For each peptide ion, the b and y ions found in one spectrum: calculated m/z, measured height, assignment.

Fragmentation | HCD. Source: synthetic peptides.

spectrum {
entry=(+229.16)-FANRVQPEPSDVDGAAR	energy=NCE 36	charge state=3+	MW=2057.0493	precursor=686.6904
175.119/370 <y1>
246.156/20 <y2>
317.193/20 <y3>
359.714/120 <b4^2>
374.215/999 <y4>
377.239/80 <b1>
409.248/30 <b5^2>
444.215/70 <y9^2>
448.276/70 <b2>
473.277/160 <b6^2>
489.242/40 <y5>
521.803/30 <b7^2>
562.319/50 <b3>
586.325/380 <b8^2>
588.310/380 <y6>
634.851/20 <b9^2>
678.367/70 <b10^2>
703.337/50 <y7>
735.881/809 <b11^2>
785.415/90 <b12^2>
790.369/60 <y8>
805.898/20 <y15^2>
817.488/20 <b5>
841.416/100 <y16^2>
842.928/629 <b13^2>
871.439/260 <b14^2>
887.422/519 <y9>
906.958/170 <b15^2>
942.476/120 <b16^2>
945.547/60 <b6>
1016.464/50 <y10>
1113.517/320 <y11>
1171.642/40 <b8>
1241.576/40 <y12>
1340.644/60 <y13>
}

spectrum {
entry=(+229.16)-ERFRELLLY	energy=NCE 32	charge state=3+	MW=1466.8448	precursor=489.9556
182.081/509 <y1>
258.161/40 <b2^2>
295.165/90 <y2>
359.213/30 <b1>
409.745/110 <b4^2>
474.267/170 <b5^2>
530.809/380 <b6^2>
587.351/999 <b7^2>
643.893/430 <b8^2>
953.545/30 <y7>
}

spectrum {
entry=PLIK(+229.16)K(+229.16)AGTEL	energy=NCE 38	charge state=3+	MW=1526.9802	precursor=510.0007
132.102/160 <y1>
211.144/579 <b2>
261.145/30 <y2>
324.228/40 <b3>
341.247/200 <b4^2>
362.192/10 <y3>
519.876/500 <b5^2>
555.394/230 <b6^2>
583.905/290 <b7^2>
602.887/629 <y7^2>
634.429/160 <b8^2>
659.429/999 <y8^2>
681.486/50 <b4>
698.950/190 <b9^2>
715.971/619 <y9^2>
847.509/160 <y6>
}

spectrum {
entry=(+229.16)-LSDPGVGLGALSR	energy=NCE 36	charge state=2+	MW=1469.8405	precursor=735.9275
175.119/60 <y1>
262.151/10 <y2>
343.254/90 <b1>
430.286/50 <b2>
503.294/10 <y5>
545.313/669 <b3>
673.399/30 <y7>
699.387/40 <b5>
798.456/40 <b6>
829.489/10 <y9>
855.477/60 <b7>
926.542/999 <y10>
968.561/20 <b8>
1025.583/20 <b9>
1041.569/20 <y11>
1096.620/40 <b10>
1128.601/60 <y12>
1209.704/10 <b11>
1296.736/20 <b12>
}

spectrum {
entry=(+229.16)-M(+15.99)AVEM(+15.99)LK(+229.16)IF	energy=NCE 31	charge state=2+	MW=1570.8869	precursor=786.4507
279.170/19 <y2>
377.206/537 <b1>
448.243/296 <b2>
547.311/426 <b3>
636.428/537 <y3>
647.369/980 <b7^2>
676.354/314 <b4>
703.911/999 <b8^2>
749.512/389 <y4>
823.389/92 <b5>
896.548/204 <y5>
936.473/55 <b6>
1025.590/296 <y6>
1124.659/240 <y7>
1195.696/407 <y8>
}

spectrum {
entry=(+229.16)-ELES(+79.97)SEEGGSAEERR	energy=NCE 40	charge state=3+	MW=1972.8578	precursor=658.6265
166.114/509 <y2^2>
175.119/999 <y1>
230.635/240 <y3^2>
331.220/180 <y2>
359.213/270 <b1>
402.702/90 <y7^2>
431.212/420 <y8^2>
460.263/60 <y3>
472.297/370 <b2>
495.734/330 <y9^2>
601.339/150 <b3>
603.771/120 <y11^2>
861.417/270 <y8>
}

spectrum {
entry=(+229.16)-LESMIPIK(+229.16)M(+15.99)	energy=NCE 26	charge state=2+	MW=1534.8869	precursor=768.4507
166.053/60 <y1>
343.254/400 <b1>
472.297/290 <b2>
523.311/80 <y2>
559.329/90 <b3>
685.928/799 <b8^2>
690.369/340 <b4>
733.448/889 <y4>
803.453/999 <b5>
846.532/120 <y5>
977.573/90 <y6>
1013.590/80 <b7>
1064.604/190 <y7>
1193.647/170 <y8>
}

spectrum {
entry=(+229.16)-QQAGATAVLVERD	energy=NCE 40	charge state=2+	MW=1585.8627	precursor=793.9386
290.146/518 <y2>
358.229/999 <b1>
486.287/638 <b2>
518.257/169 <y4>
557.324/205 <b3>
614.346/253 <b4>
631.341/108 <y5>
685.383/421 <b5>
786.431/481 <b6>
857.468/734 <b7>
956.536/602 <b8>
1030.553/229 <y10>
1069.620/217 <b9>
1101.590/385 <y11>
1229.648/325 <y12>
}

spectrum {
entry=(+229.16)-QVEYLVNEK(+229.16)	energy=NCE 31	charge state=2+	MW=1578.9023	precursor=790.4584
358.229/999 <b1>
376.276/549 <y1>
457.297/599 <b2>
505.318/250 <y2>
586.340/789 <b3>
619.361/719 <y3>
718.430/559 <y4>
749.403/539 <b4>
831.514/450 <y5>
862.487/589 <b5>
961.556/490 <b6>
994.577/569 <y6>
1075.599/160 <b7>
1123.620/549 <y7>
1204.641/340 <b8>
1222.688/659 <y8>
}

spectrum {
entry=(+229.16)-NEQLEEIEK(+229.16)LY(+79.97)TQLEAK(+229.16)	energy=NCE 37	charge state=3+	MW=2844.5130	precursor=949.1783
344.213/400 <b1>
376.276/999 <y1>
447.313/899 <y2>
473.256/599 <b2>
576.355/509 <y3>
601.314/679 <b3>
689.440/290 <y4>
714.398/410 <b4>
786.438/649 <b9^2>
816.462/380 <y9^2>
817.498/250 <y5>
842.980/470 <b10^2>
843.441/589 <b5>
880.984/130 <y10^2>
918.546/450 <y6>
937.526/130 <y11^2>
964.495/180 <b11^2>
972.484/519 <b6>
1079.048/170 <b13^2>
1085.568/230 <b7>
1123.110/60 <y14^2>
1161.575/220 <y7>
1200.111/120 <b15^2>
1214.610/350 <b8>
1274.660/180 <y8>
}

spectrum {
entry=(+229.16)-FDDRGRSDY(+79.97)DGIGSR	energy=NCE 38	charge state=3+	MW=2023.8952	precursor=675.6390
175.119/490 <y1>
262.151/80 <y2>
319.172/120 <y3>
377.239/60 <b1>
382.200/40 <b4^2>
432.257/50 <y4>
488.762/140 <b6^2>
489.278/999 <y5>
492.266/569 <b2>
532.278/80 <b7^2>
589.791/370 <b8^2>
604.305/90 <y6>
607.292/420 <b3>
631.762/130 <y11^2>
709.812/220 <y12^2>
711.306/50 <b9^2>
763.394/40 <b4>
767.326/210 <y13^2>
768.820/220 <b10^2>
797.330/60 <b11^2>
847.335/340 <y7>
882.383/60 <b13^2>
925.899/100 <b14^2>
1049.394/70 <y9>
}

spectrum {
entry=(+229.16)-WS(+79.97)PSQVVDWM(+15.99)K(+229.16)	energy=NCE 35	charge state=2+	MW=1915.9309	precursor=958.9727
376.276/999 <y1>
416.250/939 <b1>
523.311/170 <y2>
583.248/310 <b2>
667.852/30 <y9^2>
709.390/659 <y3>
824.417/200 <y4>
895.391/80 <b5>
923.486/140 <y5>
994.460/100 <b6>
1022.554/100 <y6>
1093.528/100 <b7>
1208.555/200 <b8>
1334.698/350 <y9>
}

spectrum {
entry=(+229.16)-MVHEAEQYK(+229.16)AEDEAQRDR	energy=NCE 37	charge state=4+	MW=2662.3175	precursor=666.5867
175.119/999 <y1>
287.656/24 <y4^2>
290.146/71 <y2>
299.173/428 <b3^2>
323.175/357 <y5^2>
361.211/357 <b1>
363.694/476 <b4^2>
387.696/928 <y6^2>
399.212/357 <b5^2>
445.210/214 <y7^2>
460.279/523 <b2>
463.734/262 <b6^2>
525.618/71 <b9^3>
527.763/190 <b7^2>
537.276/71 <y11^3>
545.250/48 <y9^2>
579.962/119 <y12^3>
597.338/309 <b3>
609.295/48 <b8^2>
622.976/48 <y13^3>
645.343/143 <y5>
646.655/214 <y14^3>
689.670/143 <y15^3>
723.879/71 <y10^2>
726.381/190 <b4>
735.356/238 <y16^3>
768.379/119 <y17^3>
774.385/119 <y6>
787.924/48 <b9^2>
797.418/143 <b5>
805.410/95 <y11^2>
823.442/48 <b10^2>
830.409/619 <b17^3>
869.440/119 <y12^2>
887.964/119 <b11^2>
889.412/48 <y7>
926.460/143 <b6>
933.961/48 <y13^2>
945.477/428 <b12^2>
969.479/190 <y14^2>
1009.998/71 <b13^2>
1034.001/119 <y15^2>
1102.530/71 <y16^2>
}

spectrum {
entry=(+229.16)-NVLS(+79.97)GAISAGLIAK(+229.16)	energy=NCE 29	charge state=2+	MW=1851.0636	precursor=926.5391
344.213/490 <b1>
376.276/939 <y1>
443.282/789 <b2>
447.313/769 <y2>
556.366/739 <b3>
560.397/270 <y3>
673.481/160 <y4>
730.502/470 <y5>
801.540/230 <y6>
851.423/170 <b6>
888.572/999 <y7>
964.507/390 <b7>
1001.656/430 <y8>
1129.714/809 <y10>
1296.713/190 <y11>
}